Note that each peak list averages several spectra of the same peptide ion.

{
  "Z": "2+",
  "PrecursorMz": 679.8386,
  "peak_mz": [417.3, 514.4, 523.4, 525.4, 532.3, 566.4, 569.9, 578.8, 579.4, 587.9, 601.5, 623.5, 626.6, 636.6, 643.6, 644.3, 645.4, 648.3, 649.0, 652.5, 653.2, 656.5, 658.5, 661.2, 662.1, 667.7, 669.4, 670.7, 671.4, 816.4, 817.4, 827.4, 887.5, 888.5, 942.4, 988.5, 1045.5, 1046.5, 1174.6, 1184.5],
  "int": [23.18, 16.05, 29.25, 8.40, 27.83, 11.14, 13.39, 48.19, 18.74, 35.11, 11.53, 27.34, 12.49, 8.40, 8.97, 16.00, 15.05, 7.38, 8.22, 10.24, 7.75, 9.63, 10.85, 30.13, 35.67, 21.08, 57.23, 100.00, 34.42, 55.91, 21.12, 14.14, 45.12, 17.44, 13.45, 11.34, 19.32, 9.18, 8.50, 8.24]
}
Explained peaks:
mz,ion
670.7,p-H2O++
669.4,y5+
816.4,y6+
578.8,y10-H2O++
887.5,y7+
587.9,y10++
523.4,y9++
532.3,y4+
623.5,y11++
417.3,y3+
817.4,y6+ isotope
1045.5,y9+
888.5,y7+ isotope
827.4,b8+
942.4,b9+
988.5,y8+
1046.5,y9+ isotope
1174.6,y10+
1184.5,b11+
Proposed peptide: LAEGTAFHDIER [very high]
Calculated mass: 1357.6626 Da; Species: Schizosaccharomyces pombe; Residues whose order the peaks leave open: I10-E11

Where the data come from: The analysed material came from Schizosaccharomyces pombe. Fragmentation used: CID. Fragment masses are of low resolution, good to about 0.5 m/z.